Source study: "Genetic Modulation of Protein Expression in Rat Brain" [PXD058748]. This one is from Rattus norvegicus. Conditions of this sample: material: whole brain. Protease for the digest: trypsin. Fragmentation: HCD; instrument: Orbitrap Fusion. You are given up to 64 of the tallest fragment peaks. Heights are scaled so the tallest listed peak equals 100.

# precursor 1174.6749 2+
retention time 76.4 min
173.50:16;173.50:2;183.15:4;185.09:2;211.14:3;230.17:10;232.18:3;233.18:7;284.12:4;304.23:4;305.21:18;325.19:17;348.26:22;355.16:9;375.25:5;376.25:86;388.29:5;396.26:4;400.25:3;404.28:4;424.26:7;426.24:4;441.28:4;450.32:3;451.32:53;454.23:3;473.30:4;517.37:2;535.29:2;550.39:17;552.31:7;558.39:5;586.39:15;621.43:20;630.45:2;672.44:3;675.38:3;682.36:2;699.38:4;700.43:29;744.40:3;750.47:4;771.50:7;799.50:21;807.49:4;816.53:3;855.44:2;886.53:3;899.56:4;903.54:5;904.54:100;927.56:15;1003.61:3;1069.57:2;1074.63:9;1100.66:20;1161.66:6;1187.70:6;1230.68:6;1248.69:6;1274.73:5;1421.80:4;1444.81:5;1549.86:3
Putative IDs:
1. [+304.2071]-APLNVQFSSPVPGEAVK[+304.2071], almost certain, 99%
Modified residues: a TMTpro tag on the N-terminus and a TMTpro tag on K17
Precursor error: -1.9 ppm
Matched intensity: 85%
Protein match: Filamin B (Flnb, A0A0G2JXT8)
Residues: 878-894
Taxon: Rattus norvegicus
Precursor neutral mass: 2347.335 Da
Order taken from the database: none
Assigned peaks: 183.15 internal PL-CO; 185.09 internal SP; 211.14 internal PL; 284.12 internal PGE; 305.21 whole tag; 325.19 internal PLN; 348.26 a1; 355.16 internal PGEA; 376.25 b1; 424.26 internal PLNV; 451.32 y1; 454.23 internal PGEAV; 473.30 b2; 550.39 y2; 552.31 internal PLNVQ; 558.39 a3; 586.39 b3; 621.43 y3; 672.44 a4; 699.38 internal PLNVQF; 700.43 b4; 750.47 y4; 771.50 a5; 799.50 b5; 807.49 y5; 886.53 y6-H2O; 899.56 a6; 904.54 y6; 927.56 b6; 1003.61 y7; 1074.63 b7; 1100.66 y8; 1161.66 b8; 1187.70 y9; 1230.68 b9-H2O; 1248.69 b9; 1274.73 y10; 1421.80 y11; 1444.81 b11; 1549.86 y12